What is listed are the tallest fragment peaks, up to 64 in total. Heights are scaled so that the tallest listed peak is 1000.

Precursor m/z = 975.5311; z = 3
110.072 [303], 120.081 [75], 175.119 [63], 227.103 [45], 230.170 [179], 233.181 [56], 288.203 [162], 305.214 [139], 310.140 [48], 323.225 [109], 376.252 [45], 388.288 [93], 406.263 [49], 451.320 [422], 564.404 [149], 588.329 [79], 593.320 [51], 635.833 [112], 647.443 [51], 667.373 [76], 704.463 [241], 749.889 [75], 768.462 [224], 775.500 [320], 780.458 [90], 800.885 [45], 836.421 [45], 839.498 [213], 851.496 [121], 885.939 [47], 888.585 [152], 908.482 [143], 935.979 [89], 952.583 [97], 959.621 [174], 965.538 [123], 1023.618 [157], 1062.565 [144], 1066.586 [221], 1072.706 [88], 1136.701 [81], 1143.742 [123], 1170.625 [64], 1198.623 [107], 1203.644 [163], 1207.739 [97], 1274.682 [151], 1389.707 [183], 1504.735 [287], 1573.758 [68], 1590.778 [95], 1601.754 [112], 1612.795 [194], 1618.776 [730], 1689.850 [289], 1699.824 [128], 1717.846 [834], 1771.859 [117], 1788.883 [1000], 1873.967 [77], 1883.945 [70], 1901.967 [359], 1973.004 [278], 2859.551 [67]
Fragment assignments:
110.072  immonium H
120.081  immonium F
305.214  tag ion
406.263  b1
451.320  y1
564.404  y2
593.320  b8-H2O++
647.443  y3-CH4SO
667.373  b3
704.463  y4-CH4SO
768.462  y4
775.500  y5-CH4SO
780.458  b4
800.885  b12-H2O++
839.498  y5
851.496  b5
885.939  b14-H2O++
888.585  y6-CH4SO
952.583  y6
959.621  y7-CH4SO
965.538  b6
1023.618  y7
1066.586  b7
1072.706  y8-CH4SO
1136.701  y8
1143.742  y9-CH4SO
1203.644  b8
1207.739  y9
1274.682  b9
1389.707  b10
1504.735  b11
1590.778  a12
1601.754  b12-NH3
1618.776  b12
1689.850  a13
1699.824  b13-H2O
1717.846  b13
1771.859  b14-NH3
1788.883  b14
1873.967  a15
1883.945  b15-H2O
1901.967  b15
1973.004  b16
Top candidate: [TMTpro]-TFNLANTHADDNVAIAIAGM[Oxidation]LK[TMTpro] (confidence 0.99)
Elemental formula: C116[13C]14H212N30[15N]4O39S
Intensity explained: 82%
Cleavages seen: 19 of 21
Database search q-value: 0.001
From protein: Leiomodin-2 (LMOD2, A0A9F2NGA8)
Measured neutral mass: 2923.571 Da
Order taken from the database: F2-N3, G19-M20

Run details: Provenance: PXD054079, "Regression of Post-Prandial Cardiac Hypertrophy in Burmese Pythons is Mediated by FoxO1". The sample derives from Python bivittatus. Sample conditions: material: heart ventricle tissue; mixed: pooled feeding timepoints (TMT multiplex). The digesting enzyme was trypsin. Mass spectrometer: Q Exactive HF-X. Fragment m/z values are singly charged equivalents where a charge could be assigned, and as recorded otherwise.